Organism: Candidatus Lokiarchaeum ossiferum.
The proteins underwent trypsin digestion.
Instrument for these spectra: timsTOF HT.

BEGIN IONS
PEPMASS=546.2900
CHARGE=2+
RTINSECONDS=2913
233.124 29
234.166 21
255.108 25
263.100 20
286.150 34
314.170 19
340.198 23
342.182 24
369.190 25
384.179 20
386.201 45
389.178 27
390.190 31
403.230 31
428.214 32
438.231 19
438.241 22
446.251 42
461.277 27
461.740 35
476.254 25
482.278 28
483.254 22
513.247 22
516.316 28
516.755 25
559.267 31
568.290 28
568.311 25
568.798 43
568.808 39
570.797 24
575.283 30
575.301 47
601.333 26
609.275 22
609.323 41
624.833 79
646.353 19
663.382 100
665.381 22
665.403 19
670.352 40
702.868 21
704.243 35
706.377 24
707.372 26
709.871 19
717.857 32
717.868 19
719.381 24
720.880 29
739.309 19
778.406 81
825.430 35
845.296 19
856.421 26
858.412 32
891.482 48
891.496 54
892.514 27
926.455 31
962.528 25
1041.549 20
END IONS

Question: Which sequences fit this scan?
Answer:
1. EALDFLVER 99%

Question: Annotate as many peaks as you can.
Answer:
| m/z | ion |
|---|---|
| 663.38 | y5 |
| 778.41 | y6 |
| 891.50 | y7 |
| 386.20 | y3-17 |
| 446.25 | y7(2+) |
| 286.15 | y2-18 |
| 403.23 | y3 |
| 516.32 | y4 |
| 962.53 | y8 |
| 646.35 | y5-17 |
| 314.17 | b3 |

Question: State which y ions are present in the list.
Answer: y3, y4, y5, y6, y7 and y8.

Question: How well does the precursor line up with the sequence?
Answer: Using the theoretical m/z of 546.2902, one obtains an error of -0.4 ppm.

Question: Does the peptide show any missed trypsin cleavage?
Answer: Missed cleavages: none.